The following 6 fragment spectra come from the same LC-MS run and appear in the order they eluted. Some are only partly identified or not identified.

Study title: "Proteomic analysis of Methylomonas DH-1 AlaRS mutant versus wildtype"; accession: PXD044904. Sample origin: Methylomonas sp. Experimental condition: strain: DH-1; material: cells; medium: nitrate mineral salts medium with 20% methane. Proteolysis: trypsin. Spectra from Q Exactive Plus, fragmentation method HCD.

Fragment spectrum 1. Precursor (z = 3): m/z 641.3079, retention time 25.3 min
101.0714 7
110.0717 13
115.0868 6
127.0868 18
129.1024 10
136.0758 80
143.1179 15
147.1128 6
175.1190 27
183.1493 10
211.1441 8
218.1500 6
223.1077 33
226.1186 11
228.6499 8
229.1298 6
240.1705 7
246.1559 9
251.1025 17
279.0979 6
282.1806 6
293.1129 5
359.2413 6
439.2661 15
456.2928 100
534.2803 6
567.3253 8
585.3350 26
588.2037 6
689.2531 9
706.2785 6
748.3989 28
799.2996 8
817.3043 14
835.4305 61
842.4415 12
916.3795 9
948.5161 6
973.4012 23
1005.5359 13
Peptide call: YDGDHTQVGISYEPLAR isolated at M+1
Posterior probability: 99%
Bond coverage: 13 of 16 | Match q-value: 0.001 | Stretches of unproven order: Y1-D2, G3-H5
Fragment matches: 175.12 -> y(1) +R | 246.16 -> y(2) +A | 359.24 -> y(3) +L | 456.29 -> y(4) +P | 228.65 -> y(4)²⁺ | 585.34 -> y(5) +E | 748.40 -> y(6) +Y | 835.43 -> y(7) +S | 948.52 -> y(8) +I | 1005.54 -> y(9) +G | 279.10 -> b(2) +YD | 588.20 -> b(5) +GDH | 689.25 -> b(6) +T | 817.30 -> b(7) +Q | 916.38 -> b(8) +V | 973.40 -> b(9) +G | 229.13 -> y(2)-NH3 | 439.27 -> y(4)-NH3 | 567.33 -> y(5)-H2O | 799.30 -> b(7)-H2O | 251.10 -> a(2) | 183.15 -> internal PL-CO | 211.14 -> internal PL | 282.18 -> internal PLA | 293.11 -> internal YE | 101.07 -> imm Q | 110.07 -> imm H | 136.08 -> imm Y

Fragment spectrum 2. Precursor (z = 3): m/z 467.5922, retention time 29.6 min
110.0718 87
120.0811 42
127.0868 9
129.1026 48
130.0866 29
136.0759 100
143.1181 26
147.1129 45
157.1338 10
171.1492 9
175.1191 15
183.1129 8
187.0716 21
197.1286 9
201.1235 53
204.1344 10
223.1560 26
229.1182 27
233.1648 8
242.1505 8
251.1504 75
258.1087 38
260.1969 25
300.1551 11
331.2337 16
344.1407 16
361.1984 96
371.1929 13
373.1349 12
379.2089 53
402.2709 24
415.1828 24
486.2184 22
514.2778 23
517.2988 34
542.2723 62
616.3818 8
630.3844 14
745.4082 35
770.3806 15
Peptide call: HLQYLDIDAAIK isolated at M+1
Posterior probability: 99%
Bond coverage: 10 of 11 | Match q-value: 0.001 | Stretches of unproven order: H1-L2
Fragment matches: 147.11 -> y(1) +K | 260.20 -> y(2) +I | 331.23 -> y(3) +A | 402.27 -> y(4) +A | 517.30 -> y(5) +D | 630.38 -> y(6) +I | 745.41 -> y(7) +D | 251.15 -> b(2) +HL | 379.21 -> b(3) +Q | 542.27 -> b(4) +Y | 770.38 -> b(6) +LD | 129.10 -> y(1)-H2O | 130.09 -> y(1)-NH3 | 361.20 -> b(3)-H2O | 223.16 -> a(2) | 514.28 -> a(4) | 187.07 -> internal DA | 201.12 -> internal LD-CO | 229.12 -> internal LD | 242.15 -> internal LQ | 258.11 -> internal DAA | 300.16 -> internal IDA | 371.19 -> internal IDAA | 415.18 -> internal DIDA | 110.07 -> imm H | 136.08 -> imm Y

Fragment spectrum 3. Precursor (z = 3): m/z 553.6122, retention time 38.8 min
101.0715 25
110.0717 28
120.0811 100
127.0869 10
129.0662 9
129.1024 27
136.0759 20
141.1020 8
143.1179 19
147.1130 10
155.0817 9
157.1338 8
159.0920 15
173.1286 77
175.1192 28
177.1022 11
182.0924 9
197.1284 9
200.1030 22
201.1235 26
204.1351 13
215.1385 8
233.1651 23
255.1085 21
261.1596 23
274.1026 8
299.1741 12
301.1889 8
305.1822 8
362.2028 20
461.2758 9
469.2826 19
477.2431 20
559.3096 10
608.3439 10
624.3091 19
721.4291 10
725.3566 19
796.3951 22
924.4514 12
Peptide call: TVASDFLQATFSTNR isolated at M+1
Posterior probability: 99%
Bond coverage: 7 of 14 | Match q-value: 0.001 | Stretches of unproven order: T1-V2, A3-L7, S12-N14
Fragment matches: 175.12 -> y(1) +R | 477.24 -> y(4) +STN | 624.31 -> y(5) +F | 725.36 -> y(6) +T | 796.40 -> y(7) +A | 924.45 -> y(8) +Q | 201.12 -> b(2) +TV | 173.13 -> a(2) | 200.10 -> internal QA | 233.17 -> internal FL-CO | 261.16 -> internal FL | 274.10 -> internal ASD | 101.07 -> imm Q | 120.08 -> imm F

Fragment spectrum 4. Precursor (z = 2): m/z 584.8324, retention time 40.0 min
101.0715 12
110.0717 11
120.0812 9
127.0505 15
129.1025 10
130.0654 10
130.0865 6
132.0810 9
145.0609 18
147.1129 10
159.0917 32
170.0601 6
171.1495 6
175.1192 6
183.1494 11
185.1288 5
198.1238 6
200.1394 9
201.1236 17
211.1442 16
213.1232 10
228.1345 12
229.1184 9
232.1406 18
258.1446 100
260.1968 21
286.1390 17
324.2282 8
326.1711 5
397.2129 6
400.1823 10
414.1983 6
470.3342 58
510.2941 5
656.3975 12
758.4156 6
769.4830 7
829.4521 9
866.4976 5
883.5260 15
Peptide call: [+57.0215]-DLNLADPILK
Posterior probability: 65%
Close rivals: D[+57.0215]LNLADPILK (10%)
The fragments leave the site open.
Fragment matches for the first candidate: 147.11 -> y(1) +K | 260.20 -> y(2) +L | 470.33 -> y(4) +PI | 656.40 -> y(6) +AD | 769.48 -> y(7) +L | 883.53 -> y(8) +N | 286.14 -> b(2) +[+57.0215]-DL | 400.18 -> b(3) +N | 129.10 -> y(1)-H2O | 130.09 -> y(1)-NH3 | 866.50 -> y(8)-NH3 | 145.06 -> a(1) | 258.14 -> a(2) | 183.15 -> internal PI-CO | 185.13 -> internal LA | 200.14 -> internal LN-CO | 211.14 -> internal PI | 228.13 -> internal LN | 324.23 -> internal PIL | 326.17 -> internal DPI | 414.20 -> internal NLAD

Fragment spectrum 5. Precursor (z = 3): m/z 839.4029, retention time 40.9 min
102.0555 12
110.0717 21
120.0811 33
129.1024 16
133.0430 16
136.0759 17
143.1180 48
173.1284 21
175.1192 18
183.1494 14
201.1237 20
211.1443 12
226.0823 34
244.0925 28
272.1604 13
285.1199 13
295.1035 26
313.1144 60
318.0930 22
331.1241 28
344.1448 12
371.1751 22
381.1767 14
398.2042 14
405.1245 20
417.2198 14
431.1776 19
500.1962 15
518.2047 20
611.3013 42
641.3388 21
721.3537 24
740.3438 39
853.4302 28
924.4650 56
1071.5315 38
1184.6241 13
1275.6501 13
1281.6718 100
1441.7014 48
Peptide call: ENSLSSDDLIC[+57.0215]PLFAIEGHNQR isolated at M+1
Posterior probability: 99%
Bond coverage: 12 of 21 | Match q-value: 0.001 | Stretches of unproven order: E1-N2, L4-I10, G18-H19, N20-Q21
Fragment matches: 175.12 -> y(1) +R | 417.22 -> y(3) +NQ | 611.30 -> y(5) +GH | 740.34 -> y(6) +E | 853.43 -> y(7) +I | 924.47 -> y(8) +A | 1071.53 -> y(9) +F | 1184.62 -> y(10) +L | 1281.67 -> y(11) +P | 641.34 -> y(11)²⁺ | 1441.70 -> y(12) +C[+57.0215] | 721.35 -> y(12)²⁺ | 244.09 -> b(2) +EN | 331.12 -> b(3) +S | 226.08 -> b(2)-H2O | 313.11 -> b(3)-H2O | 102.06 -> a(1) | 173.13 -> internal SL-CO | 183.15 -> internal PL-CO | 201.12 -> internal SL | 211.14 -> internal PL | 318.09 -> internal SDD | 344.14 -> internal DDL | 371.18 -> internal IC[+57.0215]P | 405.12 -> internal SSDD | 431.18 -> internal SDDL | 110.07 -> imm H | 120.08 -> imm F | 133.04 -> imm C(cam)

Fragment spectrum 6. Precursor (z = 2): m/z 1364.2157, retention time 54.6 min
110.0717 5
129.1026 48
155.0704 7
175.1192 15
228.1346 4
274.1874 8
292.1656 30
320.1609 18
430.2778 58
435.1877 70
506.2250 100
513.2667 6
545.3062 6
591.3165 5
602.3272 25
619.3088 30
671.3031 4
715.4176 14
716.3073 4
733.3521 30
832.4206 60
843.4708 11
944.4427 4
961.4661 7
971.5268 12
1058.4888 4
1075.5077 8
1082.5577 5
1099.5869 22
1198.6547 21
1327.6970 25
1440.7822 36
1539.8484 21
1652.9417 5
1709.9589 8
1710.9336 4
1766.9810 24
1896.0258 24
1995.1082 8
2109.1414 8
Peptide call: [+57.0215]-VYDALNVEGGLVLEVQQQLGDGVVR
Posterior probability: 75%
Fragment matches: 175.12 -> y(1) +R | 274.19 -> y(2) +V | 430.28 -> y(4) +GV | 545.31 -> y(5) +D | 602.33 -> y(6) +G | 715.42 -> y(7) +L | 843.47 -> y(8) +Q | 971.53 -> y(9) +Q | 1099.59 -> y(10) +Q | 1198.65 -> y(11) +V | 1327.70 -> y(12) +E | 1440.78 -> y(13) +L | 1539.85 -> y(14) +V | 1652.94 -> y(15) +L | 1709.96 -> y(16) +G | 1766.98 -> y(17) +G | 1896.03 -> y(18) +E | 2109.14 -> y(20) +NV | 320.16 -> b(2) +[+57.0215]-VY | 435.19 -> b(3) +D | 506.23 -> b(4) +A | 619.31 -> b(5) +L | 733.35 -> b(6) +N | 832.42 -> b(7) +V | 961.47 -> b(8) +E | 1075.51 -> b(10) +GG | 1082.56 -> y(10)-NH3 | 944.44 -> b(8)-NH3 | 1058.49 -> b(10)-NH3 | 129.10 -> a(1) | 292.17 -> a(2) | 591.32 -> a(5) | 228.13 -> internal LN